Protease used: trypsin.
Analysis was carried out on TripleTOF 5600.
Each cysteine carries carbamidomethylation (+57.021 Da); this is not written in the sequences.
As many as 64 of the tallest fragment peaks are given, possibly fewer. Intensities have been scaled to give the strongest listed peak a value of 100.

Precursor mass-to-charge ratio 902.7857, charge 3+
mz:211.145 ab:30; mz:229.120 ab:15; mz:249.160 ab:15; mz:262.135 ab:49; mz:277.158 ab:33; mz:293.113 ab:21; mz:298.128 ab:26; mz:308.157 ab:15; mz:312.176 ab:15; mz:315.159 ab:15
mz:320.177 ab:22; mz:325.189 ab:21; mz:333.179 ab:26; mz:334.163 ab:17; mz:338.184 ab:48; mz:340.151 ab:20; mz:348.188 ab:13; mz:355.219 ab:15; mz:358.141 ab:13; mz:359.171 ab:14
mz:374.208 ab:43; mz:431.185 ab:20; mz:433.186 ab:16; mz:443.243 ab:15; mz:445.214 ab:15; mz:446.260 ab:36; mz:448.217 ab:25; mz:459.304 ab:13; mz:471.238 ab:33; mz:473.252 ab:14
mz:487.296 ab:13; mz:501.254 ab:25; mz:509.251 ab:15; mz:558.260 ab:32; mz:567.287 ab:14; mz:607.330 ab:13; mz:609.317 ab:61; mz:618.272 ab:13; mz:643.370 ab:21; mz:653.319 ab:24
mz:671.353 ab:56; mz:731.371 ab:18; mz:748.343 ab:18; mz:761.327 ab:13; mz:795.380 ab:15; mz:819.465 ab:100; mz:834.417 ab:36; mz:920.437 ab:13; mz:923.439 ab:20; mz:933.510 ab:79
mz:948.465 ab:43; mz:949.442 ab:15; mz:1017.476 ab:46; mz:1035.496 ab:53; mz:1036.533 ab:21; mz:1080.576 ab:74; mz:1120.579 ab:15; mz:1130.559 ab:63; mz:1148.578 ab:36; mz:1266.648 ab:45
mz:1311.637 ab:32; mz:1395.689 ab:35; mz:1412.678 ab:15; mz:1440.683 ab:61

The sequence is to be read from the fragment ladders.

The precursor appears at m/z 902.7857 with charge 3+; its neutral mass is 2705.335 Da.

From a start of water plus a proton (19.018), the y ions read from the C-terminal end:
y2 262.135: +243.117 = a gap, perhaps D + K, or G + W, or R + S
y3 333.179: +71.044 = A
y4 446.260: +113.081 = L/I
y5 609.317: +163.057 = Y
y7 819.465: +210.148 = a gap, perhaps L/I + P
y8 933.510: +114.045 = N
y9 1080.576: +147.066 = F
y10 1266.648: +186.072 = W
y11 1395.689: +129.041 = E
From the last y ion up to MH+: 1310.65 = an unassigned stretch

b series | from N-terminus | start H+ (1.007):
b ion 338.184: +337.177 = an unassigned stretch
b ion 501.254: +163.070 = Y
b ion 558.260: +57.006 = G
b ion 671.353: +113.093 = L/I
b ion 834.417: +163.064 = Y
b ion 948.465: +114.048 = N
b ion 1035.496: +87.031 = S
b ion 1148.578: +113.082 = L/I
b ion 1311.637: +163.059 = Y
b ion 1440.683: +129.046 = E

Partial sequence: <gap 337.177>YGLYNSLYEWFN<gap 210.148>YLA<gap 243.117>. L is written for L/I.

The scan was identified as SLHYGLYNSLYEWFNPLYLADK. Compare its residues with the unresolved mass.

337.177 = SLH (calculated 337.175)
210.148 = PL (calculated 210.137)
243.117 = DK (calculated 243.122)
The whole peptide comes to 2705.317 Da, against 2705.335 measured.

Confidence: high
What each peak is: [(211.145, "PL internal"), (249.160, "LY-CO internal"), (262.135, "y2"), (277.158, "LY internal"), (293.113, "YE internal"), (320.177, "b3-H2O"), (325.189, "NPL internal"), (333.179, "y3"), (338.184, "b3"), (359.171, "FNP internal"), (374.208, "PLY internal"), (446.260, "y4"), (448.217, "GLYN internal"), (471.238, "LHYG internal"), (473.252, "a4"), (487.296, "PLYL internal"), (501.254, "b4"), (509.251, "b9-H2O²⁺"), (558.260, "b5"), (609.317, "y5"), (671.353, "b6"), (819.465, "y7"), (834.417, "b7"), (933.510, "y8"), (948.465, "b8"), (1017.476, "b9-H2O"), (1035.496, "b9"), (1080.576, "y9"), (1120.579, "a10"), (1130.559, "b10-H2O"), (1148.578, "b10"), (1266.648, "y10"), (1311.637, "b11"), (1395.689, "y11"), (1440.683, "b12")]